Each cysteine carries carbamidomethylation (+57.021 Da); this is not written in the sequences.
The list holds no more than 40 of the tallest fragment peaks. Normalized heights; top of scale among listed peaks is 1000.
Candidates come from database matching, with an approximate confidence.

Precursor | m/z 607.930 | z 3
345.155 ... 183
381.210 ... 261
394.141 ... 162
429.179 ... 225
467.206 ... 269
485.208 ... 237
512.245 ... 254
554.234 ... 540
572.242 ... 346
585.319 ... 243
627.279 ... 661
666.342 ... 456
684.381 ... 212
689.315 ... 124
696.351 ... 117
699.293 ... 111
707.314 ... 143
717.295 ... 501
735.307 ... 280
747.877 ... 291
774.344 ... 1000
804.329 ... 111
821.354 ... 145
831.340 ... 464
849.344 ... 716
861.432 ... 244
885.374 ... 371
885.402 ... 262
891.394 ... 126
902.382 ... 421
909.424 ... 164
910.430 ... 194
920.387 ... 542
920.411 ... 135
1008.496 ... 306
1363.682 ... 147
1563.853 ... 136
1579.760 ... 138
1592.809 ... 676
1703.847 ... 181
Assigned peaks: y(3) 381.210, FDM internal 394.141, b(4)-H2O 467.206, b(4) 485.208, y(4) 512.245, b(5)-H2O 554.234, b(5) 572.242, y(5) 627.279, a(6) 707.314, b(6)-H2O 717.295, b(6) 735.307, y(6) 774.344, a(7) 821.354, b(7)-H2O 831.340, b(7) 849.344, y(7)-NH3 885.374, b(8)-H2O 902.382, b(8) 920.387
First choice: EFAHSYNAQFDMFSK
Certainty: almost certain
Mods: none
Formula: C83H112N20O25S
Calculated monoisotopic mass: 1820.7828 Da
Share of listed intensity explained: 60%
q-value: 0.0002
Source protein: Glutathione peroxidase (gpx4a, A0A8D0CNF0)
Residues: 107-121
Measured neutral mass: 1820.768 Da
Likely also present: VEVEDKLVNEGEVSFK [z=3] - y(6) 666.342, y(8) 909.424, y(9) 1008.496, y(14) 1592.809

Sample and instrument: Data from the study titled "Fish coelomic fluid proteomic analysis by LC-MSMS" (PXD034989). Enzymatic digestion was performed using trypsin. The instrument was timsTOF Pro.